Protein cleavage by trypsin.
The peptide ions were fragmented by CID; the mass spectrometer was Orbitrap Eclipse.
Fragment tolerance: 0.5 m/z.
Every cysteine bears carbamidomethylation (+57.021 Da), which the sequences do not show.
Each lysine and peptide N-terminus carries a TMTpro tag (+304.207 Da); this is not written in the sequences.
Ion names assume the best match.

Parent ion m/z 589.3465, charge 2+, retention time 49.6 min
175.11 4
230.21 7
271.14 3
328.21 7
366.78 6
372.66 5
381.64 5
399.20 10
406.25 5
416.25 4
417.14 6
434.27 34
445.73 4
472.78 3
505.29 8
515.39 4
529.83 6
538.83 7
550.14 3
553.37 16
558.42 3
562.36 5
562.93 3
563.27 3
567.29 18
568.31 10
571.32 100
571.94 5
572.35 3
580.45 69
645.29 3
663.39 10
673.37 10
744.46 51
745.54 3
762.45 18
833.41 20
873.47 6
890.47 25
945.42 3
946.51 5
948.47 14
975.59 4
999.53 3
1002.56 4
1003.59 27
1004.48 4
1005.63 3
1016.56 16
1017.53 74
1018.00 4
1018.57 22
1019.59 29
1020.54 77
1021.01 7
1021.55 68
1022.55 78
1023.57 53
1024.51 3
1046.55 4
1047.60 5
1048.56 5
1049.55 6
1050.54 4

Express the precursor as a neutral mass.
1176.678 Da, where the mass equals 2 times (m/z − 1.00728).

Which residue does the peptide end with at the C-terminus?
Arginine (R).

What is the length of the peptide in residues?
The peptide is 9 residues long.

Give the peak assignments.
  175.11 y1
  416.25 y4
  515.39 y5
  673.37 y7
  744.46 y8
  434.27 b1
  505.29 b2
  562.36 b3
  663.39 b4
  762.45 b5
  833.41 b6
  890.47 b7
  1003.59 b8
  271.14 y2-NH3
  399.20 y4-NH3
  645.29 b4-H2O
  406.25 a1
  975.59 a8
  580.45 p-H2O 2+
  745.54 y8 isotope
  1004.48 b8 isotope

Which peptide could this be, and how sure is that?
EAGTVAGLR (very strong, 99%)

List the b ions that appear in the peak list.
b1, b2, b3, b4, b5, b6, b7 and b8.

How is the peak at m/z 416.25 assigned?
You are looking at y4 at m/z 416.25, which corresponds to the last 4 residues (AGLR), charge 1+.